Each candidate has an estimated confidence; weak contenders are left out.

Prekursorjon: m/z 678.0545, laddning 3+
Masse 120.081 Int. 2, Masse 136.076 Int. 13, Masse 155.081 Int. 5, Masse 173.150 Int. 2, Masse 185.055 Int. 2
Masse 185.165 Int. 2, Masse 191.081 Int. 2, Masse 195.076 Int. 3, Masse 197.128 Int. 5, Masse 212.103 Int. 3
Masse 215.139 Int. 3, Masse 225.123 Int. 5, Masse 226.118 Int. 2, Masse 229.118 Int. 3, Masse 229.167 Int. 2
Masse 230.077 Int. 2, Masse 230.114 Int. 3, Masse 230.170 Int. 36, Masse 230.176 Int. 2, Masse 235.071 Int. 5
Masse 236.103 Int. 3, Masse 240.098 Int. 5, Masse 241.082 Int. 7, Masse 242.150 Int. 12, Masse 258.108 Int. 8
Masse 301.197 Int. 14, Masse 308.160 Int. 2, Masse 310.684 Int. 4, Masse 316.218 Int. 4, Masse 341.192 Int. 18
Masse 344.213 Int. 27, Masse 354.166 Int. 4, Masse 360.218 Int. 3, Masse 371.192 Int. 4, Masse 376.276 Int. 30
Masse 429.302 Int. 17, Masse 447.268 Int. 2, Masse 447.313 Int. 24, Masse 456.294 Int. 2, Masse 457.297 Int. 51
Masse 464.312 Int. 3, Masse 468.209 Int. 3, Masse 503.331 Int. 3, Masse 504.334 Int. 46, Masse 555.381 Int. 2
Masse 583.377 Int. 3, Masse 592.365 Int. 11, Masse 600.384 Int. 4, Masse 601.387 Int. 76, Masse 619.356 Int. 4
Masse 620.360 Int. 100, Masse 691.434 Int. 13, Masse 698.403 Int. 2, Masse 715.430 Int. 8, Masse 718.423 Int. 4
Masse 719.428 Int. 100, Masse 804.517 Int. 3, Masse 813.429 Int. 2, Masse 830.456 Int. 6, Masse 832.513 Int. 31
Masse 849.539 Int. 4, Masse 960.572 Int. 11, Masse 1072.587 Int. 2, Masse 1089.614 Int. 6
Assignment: [+229.1629]-NIYVLQELDNPGAK[+229.1629], almost certain, 99%
PTMs: a TMT 6/10/11-plex tag on the N-terminus and a TMT 6/10/11-plex tag on K14
Formula: C86[13C]8H152N20[15N]2O27
Error: +0.5 ppm
Explained intensity: 87%
Protein: X-ray repair cross-complementing protein 6 (XRCC6, P12956)
Residues: 101-114
Assignments: y1 at 376.276 | y2 at 447.313 | y3 at 504.334 | y4 at 601.387 | y4^2 at 301.197 | y5 at 715.430 | y6 at 830.456 | y8 at 1072.587 | b1 at 344.213 | b2 at 457.297 | b3 at 620.360 | b4 at 719.428 | b5 at 832.513 | b6 at 960.572 | b7 at 1089.614 | y4-H2O at 583.377 | y5-NH3 at 698.403 | y6-NH3 at 813.429 | a1 at 316.218 | a2 at 429.302 | a3 at 592.365 | a4 at 691.434 | a5 at 804.517 | int. PG at 155.081 | int. NP at 212.103 | int. PGA at 226.118 | int. LD at 229.118 | int. DN at 230.077 | int. QE-CO at 230.114 | int. QE-H2O at 240.098 | int. LQ at 242.150 | int. QE at 258.108 | int. LQE at 371.192 | Y immonium at 136.076 | intact tag at 230.170

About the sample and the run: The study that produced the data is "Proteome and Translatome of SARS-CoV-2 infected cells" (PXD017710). Organism of origin: Homo sapiens. Sample details: run type: fraction series; material: cells; fraction: 4. The proteins had been digested by trypsin. Spectra were acquired by HCD fragmentation; the instrument was Q Exactive HF.